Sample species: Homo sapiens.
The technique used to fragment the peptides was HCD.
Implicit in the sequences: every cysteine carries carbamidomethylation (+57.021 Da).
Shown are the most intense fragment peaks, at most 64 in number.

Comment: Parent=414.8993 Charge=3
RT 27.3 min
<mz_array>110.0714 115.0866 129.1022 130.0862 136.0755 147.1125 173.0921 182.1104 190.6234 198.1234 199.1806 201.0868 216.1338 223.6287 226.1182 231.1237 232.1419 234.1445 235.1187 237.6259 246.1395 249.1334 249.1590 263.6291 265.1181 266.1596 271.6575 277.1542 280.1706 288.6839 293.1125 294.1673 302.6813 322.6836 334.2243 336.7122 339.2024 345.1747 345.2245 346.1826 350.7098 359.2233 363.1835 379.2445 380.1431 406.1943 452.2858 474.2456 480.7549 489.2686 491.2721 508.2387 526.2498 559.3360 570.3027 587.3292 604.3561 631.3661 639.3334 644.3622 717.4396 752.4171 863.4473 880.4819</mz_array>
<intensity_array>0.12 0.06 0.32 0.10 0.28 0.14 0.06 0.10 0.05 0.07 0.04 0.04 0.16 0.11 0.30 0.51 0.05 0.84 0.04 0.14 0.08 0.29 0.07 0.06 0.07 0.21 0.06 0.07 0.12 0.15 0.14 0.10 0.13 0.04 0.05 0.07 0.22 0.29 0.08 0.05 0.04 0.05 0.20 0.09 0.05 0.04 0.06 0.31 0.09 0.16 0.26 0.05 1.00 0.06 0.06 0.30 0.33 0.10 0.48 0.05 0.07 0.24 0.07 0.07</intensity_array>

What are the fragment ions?
y1 +K at 147.1125; y2 +S at 234.1445; y3 +E at 363.1835; y4 +Y at 526.2498; y4++ at 263.6291; y5 +L at 639.3334; y6 +L at 752.4171; y7 +Q at 880.4819; y8++ +P at 489.2686; b2 +KH at 266.1596; b3++ +P at 182.1104; b4 +Q at 491.2721; b4++ at 246.1395; b5 +L at 604.3561; b5++ at 302.6813; b6 +L at 717.4396; b6++ at 359.2233; y1-H2O at 129.1022; y1-NH3 at 130.0862; y2-H2O at 216.1338; y3-H2O at 345.1747; y3-H2O++ at 173.0921; y4-H2O at 508.2387; y7-NH3 at 863.4473; y8-NH3++ at 480.7549; b2-NH3 at 249.1334; b3-NH3 at 346.1826; b4-NH3 at 474.2456; b4-NH3++ at 237.6259; b5-NH3 at 587.3292; b5-NH3++ at 294.1673; b6-NH3++ at 350.7098; int(PQ-CO) at 198.1234; int(PQ) at 226.1182; int(HP) at 235.1187; int(LY-CO) at 249.1590; int(YE-CO) at 265.1181; int(LY) at 277.1542; int(YE) at 293.1125; int(PQL) at 339.2024; int(YES) at 380.1431; int(LYE) at 406.1943; int(PQLL) at 452.2858; imm. H at 110.0714; imm. Y at 136.0755

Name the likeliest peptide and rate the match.
1. KHPQLLYESK | 99%

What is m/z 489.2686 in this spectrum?
m/z: 489.2686 | Ion: y8++ | Description: the last 8 residues (PQLLYESK), charge 2+

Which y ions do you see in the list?
y1, y2, y3, y4, y5, y6, y7 and y8.

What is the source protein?
Casein kinase I isoform alpha-like (CSNK1A1L, Q8N752), residues 53 to 62.